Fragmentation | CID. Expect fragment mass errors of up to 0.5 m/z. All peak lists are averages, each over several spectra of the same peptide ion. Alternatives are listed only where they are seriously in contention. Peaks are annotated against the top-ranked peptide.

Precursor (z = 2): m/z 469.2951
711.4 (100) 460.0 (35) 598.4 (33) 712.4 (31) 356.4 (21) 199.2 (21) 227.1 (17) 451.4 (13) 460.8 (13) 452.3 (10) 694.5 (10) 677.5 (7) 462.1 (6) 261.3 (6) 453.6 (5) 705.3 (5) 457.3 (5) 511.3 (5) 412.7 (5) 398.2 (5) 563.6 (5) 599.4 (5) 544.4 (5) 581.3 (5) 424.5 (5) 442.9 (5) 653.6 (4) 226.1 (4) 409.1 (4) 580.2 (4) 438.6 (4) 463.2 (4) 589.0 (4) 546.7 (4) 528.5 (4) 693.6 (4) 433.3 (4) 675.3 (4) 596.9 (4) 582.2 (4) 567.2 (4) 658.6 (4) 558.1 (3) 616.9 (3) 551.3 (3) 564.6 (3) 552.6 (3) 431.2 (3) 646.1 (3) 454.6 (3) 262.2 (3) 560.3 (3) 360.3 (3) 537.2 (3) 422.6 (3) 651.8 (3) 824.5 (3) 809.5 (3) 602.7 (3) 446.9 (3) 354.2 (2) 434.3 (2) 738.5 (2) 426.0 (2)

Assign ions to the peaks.
261.3 -> y(2) +NK, 398.2 -> y(3) +H, 511.3 -> y(4) +L, 598.4 -> y(5) +S, 711.4 -> y(6) +L, 356.4 -> y(6)++, 824.5 -> y(7) +I, 227.1 -> b(2) +LI, 677.5 -> b(6), 694.5 -> y(6)-NH3, 199.2 -> a(2), 460.0 -> precursor-H2O++, 599.4 -> y(5) isotope, 712.4 -> y(6) isotope

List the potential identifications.
  LILSLHNK (very high, 99%)

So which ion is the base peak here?
Peak m/z 711.4 -> y(6): the last 6 residues (LSLHNK), charge 1+.

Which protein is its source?
Uncharacterized protein C1F12.04c (SPAC1F12.04c, Q10346), residues 182 to 189.

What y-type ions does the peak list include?
y2, y3, y4, y5, y6 and y7.

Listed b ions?
b2 and b6.